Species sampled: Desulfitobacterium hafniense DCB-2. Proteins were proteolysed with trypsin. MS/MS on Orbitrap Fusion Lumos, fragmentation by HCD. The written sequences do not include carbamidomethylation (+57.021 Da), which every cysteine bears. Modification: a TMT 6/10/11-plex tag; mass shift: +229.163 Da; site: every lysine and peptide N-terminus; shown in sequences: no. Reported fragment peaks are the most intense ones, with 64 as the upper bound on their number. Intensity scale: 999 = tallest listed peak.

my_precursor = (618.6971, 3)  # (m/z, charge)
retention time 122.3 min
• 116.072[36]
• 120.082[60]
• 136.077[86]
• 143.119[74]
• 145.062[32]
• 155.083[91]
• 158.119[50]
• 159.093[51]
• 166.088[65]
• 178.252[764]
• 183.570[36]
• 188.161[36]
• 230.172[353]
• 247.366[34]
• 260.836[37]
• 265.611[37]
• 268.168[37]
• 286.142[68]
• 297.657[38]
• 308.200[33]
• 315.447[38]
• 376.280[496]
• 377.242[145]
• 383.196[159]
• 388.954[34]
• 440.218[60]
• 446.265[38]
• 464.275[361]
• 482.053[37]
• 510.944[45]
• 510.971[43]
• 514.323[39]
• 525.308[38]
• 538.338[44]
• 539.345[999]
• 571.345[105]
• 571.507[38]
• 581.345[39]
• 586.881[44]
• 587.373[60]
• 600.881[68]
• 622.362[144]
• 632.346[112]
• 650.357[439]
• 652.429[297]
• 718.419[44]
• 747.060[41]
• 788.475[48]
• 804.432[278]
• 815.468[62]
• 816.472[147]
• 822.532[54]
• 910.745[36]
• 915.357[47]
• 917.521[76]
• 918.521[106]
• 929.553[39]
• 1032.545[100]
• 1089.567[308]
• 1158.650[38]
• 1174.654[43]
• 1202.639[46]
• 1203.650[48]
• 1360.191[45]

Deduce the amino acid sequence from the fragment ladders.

For the precursor at m/z 618.6971 in charge state 3+, the neutral mass is 1853.069 Da.

Starting from water plus a proton (19.018), the y series reads from the C-terminus:
y1 376.280: +357.262 = K(+229.16)
y2 539.345: +163.065 = Y
y3 652.429: +113.084 = L/I
y5 822.532: +170.103 = maybe A + V, or G + L/I; order not shown
The whole peptide (MH+) lies 1031.54 above the last y ion, matching a gap of unknown composition

b ions: N-terminus first, starting mass one proton (1.007):
b1 377.242: +376.235 = F with the terminal +229.16
b2 464.275: +87.033 = S
b3 650.357: +186.082 = W
b5 804.432: +154.075 = maybe G + P; order not shown
b6 917.521: +113.089 = L/I
b7 1032.545: +115.024 = D
b8 1089.567: +57.022 = G

Across the two ladders, b 1089.567 to the complement of y 652.429: 113.09 = L/I

That gives FSW[154.075]LDGLLYK; these steps do not settle the rest. L stands for leucine or isoleucine, which have the same mass.

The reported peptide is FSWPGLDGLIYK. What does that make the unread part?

154.075 = PG (calculated 154.074)
The whole peptide comes to 1853.049 Da, against 1853.069 measured.

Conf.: secure
Annotated peaks: 376.280 = y1+, 539.345 = y2+, 652.429 = y3+, 822.532 = y5+, 377.242 = b1+, 464.275 = b2+, 650.357 = b3+, 804.432 = b5+, 917.521 = b6+, 1032.545 = b7+, 1089.567 = b8+, 446.265 = b2-H2O+, 632.346 = b3-H2O+, 622.362 = a3+, 155.083 = int PG, 268.168 = int PGL, 286.142 = int GLD, 383.196 = int PGLD, 440.218 = int PGLDG, 120.082 = immonium F, 136.077 = immonium Y, 159.093 = immonium W, 230.172 = whole tag